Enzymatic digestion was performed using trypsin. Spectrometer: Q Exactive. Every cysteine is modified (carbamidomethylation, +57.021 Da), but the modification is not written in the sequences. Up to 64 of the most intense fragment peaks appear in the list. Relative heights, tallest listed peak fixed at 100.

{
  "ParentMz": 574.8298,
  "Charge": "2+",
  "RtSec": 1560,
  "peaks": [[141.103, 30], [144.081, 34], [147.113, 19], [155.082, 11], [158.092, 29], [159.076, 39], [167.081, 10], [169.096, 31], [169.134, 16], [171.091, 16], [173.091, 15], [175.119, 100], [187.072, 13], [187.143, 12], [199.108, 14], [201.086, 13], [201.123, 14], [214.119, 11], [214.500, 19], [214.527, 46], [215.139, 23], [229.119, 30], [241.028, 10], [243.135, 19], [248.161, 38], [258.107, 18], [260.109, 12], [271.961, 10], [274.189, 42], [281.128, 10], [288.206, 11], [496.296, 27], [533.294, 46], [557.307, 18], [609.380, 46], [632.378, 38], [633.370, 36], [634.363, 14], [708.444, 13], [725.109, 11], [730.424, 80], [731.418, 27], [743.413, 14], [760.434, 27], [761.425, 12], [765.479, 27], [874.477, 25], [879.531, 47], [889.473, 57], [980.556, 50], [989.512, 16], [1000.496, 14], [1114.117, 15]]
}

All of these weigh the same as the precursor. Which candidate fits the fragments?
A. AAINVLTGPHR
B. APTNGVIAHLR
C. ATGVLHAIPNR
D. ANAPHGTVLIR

It is B, APTNGVIAHLR.

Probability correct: 99%
Ion assignments:
175.119 y1
980.556 y9
879.531 y8
609.380 y5
169.096 b2
141.103 a2
158.092 y1-NH3
496.296 y4
765.479 y7
708.444 y6
288.206 y2